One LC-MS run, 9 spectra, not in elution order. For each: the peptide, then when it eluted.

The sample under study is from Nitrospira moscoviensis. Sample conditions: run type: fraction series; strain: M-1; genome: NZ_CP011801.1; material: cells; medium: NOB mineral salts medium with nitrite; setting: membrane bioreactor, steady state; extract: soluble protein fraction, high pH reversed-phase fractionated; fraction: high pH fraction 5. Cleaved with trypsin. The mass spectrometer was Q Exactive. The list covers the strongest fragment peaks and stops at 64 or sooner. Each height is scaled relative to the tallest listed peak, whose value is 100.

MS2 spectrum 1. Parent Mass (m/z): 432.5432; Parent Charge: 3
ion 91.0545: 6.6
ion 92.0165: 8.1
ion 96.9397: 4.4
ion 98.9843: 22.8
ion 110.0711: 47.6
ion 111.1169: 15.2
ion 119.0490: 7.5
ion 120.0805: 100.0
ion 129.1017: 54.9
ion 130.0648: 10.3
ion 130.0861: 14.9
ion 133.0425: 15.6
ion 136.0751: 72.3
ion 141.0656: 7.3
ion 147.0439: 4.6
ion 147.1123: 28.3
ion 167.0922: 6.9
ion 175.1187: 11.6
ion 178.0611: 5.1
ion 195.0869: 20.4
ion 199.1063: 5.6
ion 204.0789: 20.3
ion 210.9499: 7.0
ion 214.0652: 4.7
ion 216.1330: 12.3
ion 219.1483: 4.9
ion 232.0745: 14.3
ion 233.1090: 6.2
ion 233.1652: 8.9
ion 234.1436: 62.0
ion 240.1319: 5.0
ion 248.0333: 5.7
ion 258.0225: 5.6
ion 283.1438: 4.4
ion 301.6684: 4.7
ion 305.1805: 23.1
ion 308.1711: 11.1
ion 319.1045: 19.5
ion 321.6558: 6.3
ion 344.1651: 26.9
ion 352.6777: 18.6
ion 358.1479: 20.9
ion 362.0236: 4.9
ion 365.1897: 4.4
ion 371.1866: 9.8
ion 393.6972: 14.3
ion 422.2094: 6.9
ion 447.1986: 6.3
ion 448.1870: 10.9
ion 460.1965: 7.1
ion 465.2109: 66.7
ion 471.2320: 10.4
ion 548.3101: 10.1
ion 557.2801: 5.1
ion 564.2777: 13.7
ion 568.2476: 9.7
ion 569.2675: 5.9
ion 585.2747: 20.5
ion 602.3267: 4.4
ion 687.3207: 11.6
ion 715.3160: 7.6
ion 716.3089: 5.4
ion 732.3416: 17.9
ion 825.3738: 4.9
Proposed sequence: YGHLNFVC(cam)ASK
Confidence: near certain, 99%
Explained peaks:
imm(H)	110.0711
imm(F)	120.0805
y1-H2O+	129.1017
y1-NH3+	130.0861
imm(C(cam))	133.0425
imm(Y)	136.0751
y1+	147.1123
int GH-CO	167.0922
int GH	195.0869
int C(cam)A-CO	204.0789
y2-H2O+	216.1330
int C(cam)A	232.0745
y4++	233.1090
y2+	234.1436
y3+	305.1805
int GHL	308.1711
int C(cam)AS	319.1045
b3+	358.1479
int HLN	365.1897
int GHLN	422.2094
y4-H2O+	447.1986
y4-NH3+	448.1870
y4+	465.2109
b4+	471.2320
a5+	557.2801
y5+	564.2777
b5-NH3+	568.2476
b5+	585.2747
b6-NH3+	715.3160
b6+	732.3416
Eluted at 35.3 min

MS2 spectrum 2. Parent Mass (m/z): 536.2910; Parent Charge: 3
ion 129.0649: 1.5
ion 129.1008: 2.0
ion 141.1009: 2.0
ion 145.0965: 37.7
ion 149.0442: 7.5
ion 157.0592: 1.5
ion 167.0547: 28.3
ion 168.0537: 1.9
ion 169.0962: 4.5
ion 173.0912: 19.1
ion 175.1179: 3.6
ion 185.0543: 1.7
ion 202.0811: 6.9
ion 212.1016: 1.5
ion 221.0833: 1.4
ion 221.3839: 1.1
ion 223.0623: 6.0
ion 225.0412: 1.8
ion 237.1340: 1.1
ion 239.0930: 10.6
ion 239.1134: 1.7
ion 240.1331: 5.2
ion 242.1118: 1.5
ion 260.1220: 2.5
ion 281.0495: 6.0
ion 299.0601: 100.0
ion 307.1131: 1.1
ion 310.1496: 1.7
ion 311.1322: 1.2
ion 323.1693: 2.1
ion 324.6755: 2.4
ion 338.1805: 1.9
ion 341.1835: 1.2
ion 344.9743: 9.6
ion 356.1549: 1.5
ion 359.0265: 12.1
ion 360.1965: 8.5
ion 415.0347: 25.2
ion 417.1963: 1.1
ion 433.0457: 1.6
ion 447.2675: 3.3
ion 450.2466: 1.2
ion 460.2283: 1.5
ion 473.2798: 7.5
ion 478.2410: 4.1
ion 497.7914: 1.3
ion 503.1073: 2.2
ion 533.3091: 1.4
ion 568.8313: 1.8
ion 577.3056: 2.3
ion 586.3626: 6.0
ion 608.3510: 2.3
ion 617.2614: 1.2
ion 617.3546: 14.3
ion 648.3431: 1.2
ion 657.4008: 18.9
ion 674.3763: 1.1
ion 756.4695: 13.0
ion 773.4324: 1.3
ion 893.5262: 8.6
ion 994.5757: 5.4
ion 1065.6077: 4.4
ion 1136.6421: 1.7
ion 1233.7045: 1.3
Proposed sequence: TASNPAATHVAIIGAGR
Confidence: near certain, 99%
Explained peaks:
a2+	145.0965
b2+	173.0912
y1+	175.1179
int PAA	240.1331
b3-H2O+	242.1118
b3+	260.1220
int ATH	310.1496
int THV	338.1805
b4-H2O+	356.1549
y4+	360.1965
b9-H2O++	417.1963
y9++	447.2675
y5+	473.2798
int PAATH	478.2410
y10++	497.7914
y11++	533.3091
y12++	568.8313
int PAATHV	577.3056
y6+	586.3626
y13-H2O++	608.3510
y13++	617.3546
y7+	657.4008
y14++	674.3763
y8+	756.4695
y9+	893.5262
y10+	994.5757
y11+	1065.6077
y12+	1136.6421
y13+	1233.7045
Eluted at 34.8 min

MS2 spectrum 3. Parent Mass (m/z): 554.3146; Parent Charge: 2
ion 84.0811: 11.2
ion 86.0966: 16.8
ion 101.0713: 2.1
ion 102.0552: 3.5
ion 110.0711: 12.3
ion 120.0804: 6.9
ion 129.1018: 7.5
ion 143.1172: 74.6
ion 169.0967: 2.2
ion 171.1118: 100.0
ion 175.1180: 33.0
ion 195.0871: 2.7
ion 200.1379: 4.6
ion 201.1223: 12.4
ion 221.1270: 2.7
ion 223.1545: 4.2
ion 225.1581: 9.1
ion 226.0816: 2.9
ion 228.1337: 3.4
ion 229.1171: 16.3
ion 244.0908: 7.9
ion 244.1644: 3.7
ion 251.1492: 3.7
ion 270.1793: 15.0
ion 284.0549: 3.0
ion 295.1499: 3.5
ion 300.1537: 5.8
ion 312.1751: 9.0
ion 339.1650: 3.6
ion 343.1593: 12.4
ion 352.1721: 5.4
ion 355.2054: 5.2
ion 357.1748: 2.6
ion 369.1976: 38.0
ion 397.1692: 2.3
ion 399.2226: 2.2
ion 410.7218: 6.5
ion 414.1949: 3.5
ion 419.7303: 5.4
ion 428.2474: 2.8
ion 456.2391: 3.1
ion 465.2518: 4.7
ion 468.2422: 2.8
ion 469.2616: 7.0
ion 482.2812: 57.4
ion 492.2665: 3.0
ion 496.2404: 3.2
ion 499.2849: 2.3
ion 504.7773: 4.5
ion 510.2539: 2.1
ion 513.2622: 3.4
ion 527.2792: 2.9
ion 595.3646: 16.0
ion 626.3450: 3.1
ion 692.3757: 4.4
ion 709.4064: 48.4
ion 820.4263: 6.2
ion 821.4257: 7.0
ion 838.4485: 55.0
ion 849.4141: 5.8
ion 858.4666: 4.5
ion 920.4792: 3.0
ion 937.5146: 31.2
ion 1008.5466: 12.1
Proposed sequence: VAVENILGHR
Confidence: near certain, 99%
Explained peaks:
imm(L/I)	86.0966
imm(E)	102.0552
imm(H)	110.0711
a2+	143.1172
b2+	171.1118
y1+	175.1180
int GH	195.0871
int NI-CO	200.1379
int VE-CO	201.1223
int EN-H2O	226.0816
int NI	228.1337
int VE	229.1171
int EN	244.0908
b3+	270.1793
y2-NH3+	295.1499
int AVE	300.1537
y2+	312.1751
int ENI-H2O	339.1650
int VEN	343.1593
y3-NH3+	352.1721
y6++	355.2054
int ENI	357.1748
y3+	369.1976
b4+	399.2226
y7-H2O++	410.7218
int AVEN	414.1949
y7++	419.7303
int VENI	456.2391
y4-NH3+	465.2518
y8++	469.2616
y4+	482.2812
b5-NH3+	496.2404
y9++	504.7773
b5+	513.2622
y5+	595.3646
b6+	626.3450
y6-NH3+	692.3757
y6+	709.4064
y7-NH3+	821.4257
y7+	838.4485
y8+	937.5146
y9+	1008.5466
Eluted at 37.5 min

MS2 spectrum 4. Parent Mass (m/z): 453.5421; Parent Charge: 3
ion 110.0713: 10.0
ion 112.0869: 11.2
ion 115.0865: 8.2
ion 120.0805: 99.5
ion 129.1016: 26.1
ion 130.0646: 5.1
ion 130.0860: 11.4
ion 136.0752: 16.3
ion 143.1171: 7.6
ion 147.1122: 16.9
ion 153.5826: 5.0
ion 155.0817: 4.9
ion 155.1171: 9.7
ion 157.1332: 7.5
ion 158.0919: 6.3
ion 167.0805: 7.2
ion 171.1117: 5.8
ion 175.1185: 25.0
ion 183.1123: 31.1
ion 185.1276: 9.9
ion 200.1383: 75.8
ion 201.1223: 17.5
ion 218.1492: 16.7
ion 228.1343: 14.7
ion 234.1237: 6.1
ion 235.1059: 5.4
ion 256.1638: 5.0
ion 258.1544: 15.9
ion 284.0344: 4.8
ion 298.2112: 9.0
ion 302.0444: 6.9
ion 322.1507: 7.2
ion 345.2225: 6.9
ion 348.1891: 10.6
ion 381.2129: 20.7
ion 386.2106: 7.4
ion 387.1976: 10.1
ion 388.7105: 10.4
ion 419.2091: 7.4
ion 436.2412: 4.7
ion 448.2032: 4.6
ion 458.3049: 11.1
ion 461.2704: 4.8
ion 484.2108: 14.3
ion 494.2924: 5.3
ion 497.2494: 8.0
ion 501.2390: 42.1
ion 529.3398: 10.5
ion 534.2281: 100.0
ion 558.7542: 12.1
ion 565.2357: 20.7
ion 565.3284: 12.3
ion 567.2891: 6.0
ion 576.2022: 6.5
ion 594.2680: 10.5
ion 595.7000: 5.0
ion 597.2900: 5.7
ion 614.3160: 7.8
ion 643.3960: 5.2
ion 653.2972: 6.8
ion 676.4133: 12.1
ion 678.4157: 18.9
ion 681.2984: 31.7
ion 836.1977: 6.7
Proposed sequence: RFDDFLNEM(ox)R
Confidence: near certain, 99%
Explained peaks:
imm(R-NH3)	112.0869
imm(F)	120.0805
y1-NH3+	158.0919
y1+	175.1185
y2-CH4SO+	258.1544
y2+	322.1507
y3-CH4SO+	387.1976
b3+	419.2091
y4-CH4SO+	501.2390
b4+	534.2281
y4+	565.2357
a5+	653.2972
b5+	681.2984
Eluted at 50.0 min

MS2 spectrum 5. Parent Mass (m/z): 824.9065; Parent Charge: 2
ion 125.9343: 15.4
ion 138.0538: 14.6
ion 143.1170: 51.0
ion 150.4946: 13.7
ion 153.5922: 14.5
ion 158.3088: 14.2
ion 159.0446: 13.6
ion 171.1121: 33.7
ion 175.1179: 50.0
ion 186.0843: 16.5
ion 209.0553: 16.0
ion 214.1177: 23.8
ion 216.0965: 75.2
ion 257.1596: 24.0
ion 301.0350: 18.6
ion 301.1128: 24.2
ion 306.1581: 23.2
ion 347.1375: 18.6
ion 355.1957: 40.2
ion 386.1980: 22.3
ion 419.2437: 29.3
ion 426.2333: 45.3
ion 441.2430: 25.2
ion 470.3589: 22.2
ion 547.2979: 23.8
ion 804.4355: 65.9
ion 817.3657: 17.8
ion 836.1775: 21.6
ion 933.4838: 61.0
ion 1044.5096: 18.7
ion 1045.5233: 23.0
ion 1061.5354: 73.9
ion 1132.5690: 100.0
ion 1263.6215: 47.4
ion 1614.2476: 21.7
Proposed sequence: GLSQMAQEGTVQIMR
Confidence: near certain, 99%
Explained peaks:
a2+	143.1170
b2+	171.1121
y1+	175.1179
int SQ	216.0965
y2+	306.1581
int SQM	347.1375
b4+	386.1980
y3+	419.2437
y4+	547.2979
y7+	804.4355
y8+	933.4838
y9-NH3+	1044.5096
y9+	1061.5354
y10+	1132.5690
y11+	1263.6215
Eluted at 63.9 min

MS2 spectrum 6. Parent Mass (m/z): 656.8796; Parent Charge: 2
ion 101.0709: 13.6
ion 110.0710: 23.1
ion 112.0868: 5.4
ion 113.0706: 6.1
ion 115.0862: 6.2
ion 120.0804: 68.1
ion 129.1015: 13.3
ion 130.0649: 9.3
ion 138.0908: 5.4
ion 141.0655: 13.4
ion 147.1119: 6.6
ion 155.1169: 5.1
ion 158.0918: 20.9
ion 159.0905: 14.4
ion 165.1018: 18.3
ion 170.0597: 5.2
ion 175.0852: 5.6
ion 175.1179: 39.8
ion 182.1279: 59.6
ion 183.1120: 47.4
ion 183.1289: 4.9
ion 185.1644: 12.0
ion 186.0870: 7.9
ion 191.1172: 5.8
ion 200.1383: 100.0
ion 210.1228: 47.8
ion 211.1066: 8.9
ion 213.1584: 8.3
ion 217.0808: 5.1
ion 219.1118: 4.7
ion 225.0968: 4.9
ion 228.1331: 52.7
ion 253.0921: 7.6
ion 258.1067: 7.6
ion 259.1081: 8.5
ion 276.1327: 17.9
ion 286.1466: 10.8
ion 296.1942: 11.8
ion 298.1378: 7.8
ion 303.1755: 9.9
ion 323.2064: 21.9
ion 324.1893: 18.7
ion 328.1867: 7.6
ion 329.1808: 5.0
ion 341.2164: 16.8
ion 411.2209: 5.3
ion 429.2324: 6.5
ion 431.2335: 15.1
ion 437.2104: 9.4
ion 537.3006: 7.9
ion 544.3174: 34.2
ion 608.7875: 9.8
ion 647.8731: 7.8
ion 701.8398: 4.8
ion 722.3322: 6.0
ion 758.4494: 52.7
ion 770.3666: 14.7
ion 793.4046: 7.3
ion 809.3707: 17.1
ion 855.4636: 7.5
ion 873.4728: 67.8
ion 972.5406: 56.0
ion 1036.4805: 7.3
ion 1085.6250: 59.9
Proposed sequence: QVIVDTILQQR
Confidence: near certain, 99%
Explained peaks:
a1+	101.0709
imm(R-NH3)	112.0868
y1-NH3+	158.0918
y1+	175.1179
int VI-CO	185.1644
a2+	200.1383
b2-H2O+	210.1228
b2-NH3+	211.1066
int VI	213.1584
int DT	217.0808
b2+	228.1331
y2-NH3+	286.1466
y2+	303.1755
b3-H2O+	323.2064
b3-NH3+	324.1893
int IVD	328.1867
b3+	341.2164
int IVDT	429.2324
y3+	431.2335
b5-H2O+	537.3006
y4+	544.3174
prec-H2O++	647.8731
y6+	758.4494
y7-H2O+	855.4636
y7+	873.4728
y8+	972.5406
y9+	1085.6250
Eluted at 63.3 min

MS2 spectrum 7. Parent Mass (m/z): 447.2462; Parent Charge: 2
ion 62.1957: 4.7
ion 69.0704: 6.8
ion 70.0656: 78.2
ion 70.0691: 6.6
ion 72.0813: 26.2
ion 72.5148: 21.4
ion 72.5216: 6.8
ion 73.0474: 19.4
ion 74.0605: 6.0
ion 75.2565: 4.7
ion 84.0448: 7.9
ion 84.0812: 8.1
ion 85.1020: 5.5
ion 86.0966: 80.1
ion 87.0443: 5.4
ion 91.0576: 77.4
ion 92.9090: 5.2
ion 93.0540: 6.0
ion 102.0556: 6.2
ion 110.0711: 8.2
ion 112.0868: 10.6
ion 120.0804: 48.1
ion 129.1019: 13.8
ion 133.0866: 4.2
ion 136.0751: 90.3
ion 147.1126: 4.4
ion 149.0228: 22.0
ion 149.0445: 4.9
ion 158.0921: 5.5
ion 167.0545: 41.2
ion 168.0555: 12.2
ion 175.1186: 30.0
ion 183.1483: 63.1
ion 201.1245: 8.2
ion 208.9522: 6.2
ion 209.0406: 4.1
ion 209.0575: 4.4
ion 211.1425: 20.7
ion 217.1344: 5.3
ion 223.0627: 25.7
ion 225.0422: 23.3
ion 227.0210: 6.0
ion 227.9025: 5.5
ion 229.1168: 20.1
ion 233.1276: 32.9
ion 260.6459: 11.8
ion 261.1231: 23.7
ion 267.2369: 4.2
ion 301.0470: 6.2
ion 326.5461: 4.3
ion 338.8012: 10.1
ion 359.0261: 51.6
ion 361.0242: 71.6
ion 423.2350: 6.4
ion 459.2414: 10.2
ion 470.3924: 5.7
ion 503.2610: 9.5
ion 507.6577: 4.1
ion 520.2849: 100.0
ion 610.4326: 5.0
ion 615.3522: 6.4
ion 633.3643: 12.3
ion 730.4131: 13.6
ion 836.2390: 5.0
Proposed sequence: YPIPFTR
Confidence: near certain, 98%
Explained peaks:
imm(P)	70.0656
imm(T)	74.0605
imm(L/I)	86.0966
imm(R-NH3)	112.0868
imm(F)	120.0804
imm(Y)	136.0751
y1-NH3+	158.0921
y1+	175.1186
int PI-CO	183.1483
int PI	211.1425
a2+	233.1276
y4++	260.6459
b2+	261.1231
y3+	423.2350
y4-NH3+	503.2610
y4+	520.2849
y5-H2O+	615.3522
y5+	633.3643
y6+	730.4131
Eluted at 51.6 min

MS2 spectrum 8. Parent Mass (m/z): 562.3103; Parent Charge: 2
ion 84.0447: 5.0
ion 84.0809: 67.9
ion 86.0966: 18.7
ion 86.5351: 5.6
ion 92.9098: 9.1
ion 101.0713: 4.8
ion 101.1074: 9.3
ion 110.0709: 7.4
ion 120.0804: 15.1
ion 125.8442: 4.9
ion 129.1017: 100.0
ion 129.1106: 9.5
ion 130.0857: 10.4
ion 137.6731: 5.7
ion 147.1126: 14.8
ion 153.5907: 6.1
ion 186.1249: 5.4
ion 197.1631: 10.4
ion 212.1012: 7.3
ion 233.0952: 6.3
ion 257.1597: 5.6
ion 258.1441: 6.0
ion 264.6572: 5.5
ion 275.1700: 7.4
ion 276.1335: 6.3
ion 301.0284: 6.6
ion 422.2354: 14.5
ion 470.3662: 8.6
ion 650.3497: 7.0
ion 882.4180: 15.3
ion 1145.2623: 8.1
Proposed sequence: KITMVEFQK
Confidence: near certain, 99%
Explained peaks:
imm(E-H2O)	84.0447
imm(K-NH3)	84.0809
imm(L/I)	86.0966
imm(Q)	101.0713
a1+	101.1074
imm(F)	120.0804
y1-H2O+	129.1017
y1-NH3+	130.0857
y1+	147.1126
y2-H2O+	257.1597
y2-NH3+	258.1441
y2+	275.1700
y3+	422.2354
y5+	650.3497
Eluted at 32.8 min

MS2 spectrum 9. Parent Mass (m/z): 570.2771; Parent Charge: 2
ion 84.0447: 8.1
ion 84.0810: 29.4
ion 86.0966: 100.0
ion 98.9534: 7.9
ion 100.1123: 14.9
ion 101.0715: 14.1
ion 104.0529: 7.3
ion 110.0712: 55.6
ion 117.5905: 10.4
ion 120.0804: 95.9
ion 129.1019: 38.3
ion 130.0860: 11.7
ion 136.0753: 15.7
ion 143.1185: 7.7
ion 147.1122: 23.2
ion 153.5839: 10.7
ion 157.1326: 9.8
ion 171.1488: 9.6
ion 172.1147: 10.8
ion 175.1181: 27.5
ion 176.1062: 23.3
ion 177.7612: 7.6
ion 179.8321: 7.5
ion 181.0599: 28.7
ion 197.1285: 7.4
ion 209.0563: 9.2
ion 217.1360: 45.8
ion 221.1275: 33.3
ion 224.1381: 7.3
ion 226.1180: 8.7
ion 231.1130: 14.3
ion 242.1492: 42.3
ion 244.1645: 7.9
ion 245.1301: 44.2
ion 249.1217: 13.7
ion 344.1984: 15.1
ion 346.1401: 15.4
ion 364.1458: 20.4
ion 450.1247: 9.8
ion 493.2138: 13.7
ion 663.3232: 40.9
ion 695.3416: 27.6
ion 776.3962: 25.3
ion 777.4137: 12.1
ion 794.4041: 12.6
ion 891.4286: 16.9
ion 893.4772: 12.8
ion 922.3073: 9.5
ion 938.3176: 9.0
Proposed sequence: FTDLGLAC(cam)SR
Confidence: near certain, 99%
Explained peaks:
imm(L/I)	86.0966
imm(F)	120.0804
y1+	175.1181
a2+	221.1275
b2-H2O+	231.1130
int GLA	242.1492
b2+	249.1217
b3-H2O+	346.1401
b3+	364.1458
y4+	493.2138
y6+	663.3232
y7+	776.3962
y8+	891.4286
Eluted at 45.3 min